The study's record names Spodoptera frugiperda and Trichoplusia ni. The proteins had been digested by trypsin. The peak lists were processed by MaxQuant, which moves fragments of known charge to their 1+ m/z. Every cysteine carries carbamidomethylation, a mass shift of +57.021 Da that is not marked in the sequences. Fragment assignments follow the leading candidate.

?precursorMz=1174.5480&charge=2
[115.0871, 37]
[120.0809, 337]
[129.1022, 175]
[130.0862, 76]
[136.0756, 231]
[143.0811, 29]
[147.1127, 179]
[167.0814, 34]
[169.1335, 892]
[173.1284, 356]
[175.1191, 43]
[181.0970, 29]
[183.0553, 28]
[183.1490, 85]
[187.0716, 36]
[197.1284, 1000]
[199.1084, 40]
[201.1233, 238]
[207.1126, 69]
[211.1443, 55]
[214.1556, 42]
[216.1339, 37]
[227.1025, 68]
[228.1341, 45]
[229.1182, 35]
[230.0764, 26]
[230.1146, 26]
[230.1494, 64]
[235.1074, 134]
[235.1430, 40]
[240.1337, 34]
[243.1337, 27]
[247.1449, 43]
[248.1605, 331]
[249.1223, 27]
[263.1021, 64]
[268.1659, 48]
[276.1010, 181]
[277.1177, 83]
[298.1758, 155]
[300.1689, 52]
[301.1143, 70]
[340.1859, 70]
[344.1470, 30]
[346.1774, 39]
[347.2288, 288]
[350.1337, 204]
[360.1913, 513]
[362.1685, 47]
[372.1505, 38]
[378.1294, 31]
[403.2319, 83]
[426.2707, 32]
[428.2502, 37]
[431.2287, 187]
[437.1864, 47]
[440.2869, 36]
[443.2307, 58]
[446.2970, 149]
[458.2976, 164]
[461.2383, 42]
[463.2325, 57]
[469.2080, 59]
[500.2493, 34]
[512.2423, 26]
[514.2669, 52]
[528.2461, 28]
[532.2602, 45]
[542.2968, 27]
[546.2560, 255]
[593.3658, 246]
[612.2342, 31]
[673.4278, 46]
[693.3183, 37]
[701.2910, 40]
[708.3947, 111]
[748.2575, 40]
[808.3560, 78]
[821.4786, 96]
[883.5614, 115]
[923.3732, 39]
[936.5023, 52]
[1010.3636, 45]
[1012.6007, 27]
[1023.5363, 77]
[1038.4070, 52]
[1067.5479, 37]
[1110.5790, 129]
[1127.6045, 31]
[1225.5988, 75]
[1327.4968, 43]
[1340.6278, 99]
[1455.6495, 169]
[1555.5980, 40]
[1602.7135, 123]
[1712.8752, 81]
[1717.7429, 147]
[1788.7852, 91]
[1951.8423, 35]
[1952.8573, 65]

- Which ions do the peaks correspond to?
  147.1127: y1 +K, 248.1605: y2 +T, 347.2288: y3 +V, 446.2970: y4 +V, 593.3658: y5 +F, 708.3947: y6 +D, 821.4786: y7 +L, 936.5023: y8 +D, 1023.5363: y9 +S, 1225.5988: y11 +DS, 1340.6278: y12 +D, 1455.6495: y13 +D, 1602.7135: y14 +F, 1717.7429: y15 +D, 1788.7852: y16 +A, 1951.8423: y17 +Y, 201.1233: b2 +TV, 298.1758: b3 +P, 129.1022: y1-H2O, 130.0862: y1-NH3, 230.1494: y2-H2O, 542.2968: b5-H2O, 173.1284: a2, 344.1470: int DLD, 350.1337: int YAD, 360.1913: int PVY, 362.1685: int DFV, 378.1294: int DFD, 431.2287: int PVYA, 461.2383: int DFVV, 546.2560: int PVYAD, 120.0809: Imm-F, 136.0756: Imm-Y, 1952.8573: y17 M+1

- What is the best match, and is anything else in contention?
  TVPVYADFDDDSSDLDFVVTK, probability 0.99

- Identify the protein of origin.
  SFRICE_028669 (LOC118281571, A0A2H1VCU1, Spodoptera frugiperda), residues 154 to 174.

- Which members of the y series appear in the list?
  y1, y2, y3, y4, y5, y6, y7, y8, y9, y11, y12, y13, y14, y15, y16 and y17.

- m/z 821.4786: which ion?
  m/z 821.4786 is due to y7, that is, the last 7 residues (LDFVVTK), charge 1+.

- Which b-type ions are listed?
  b2 and b3.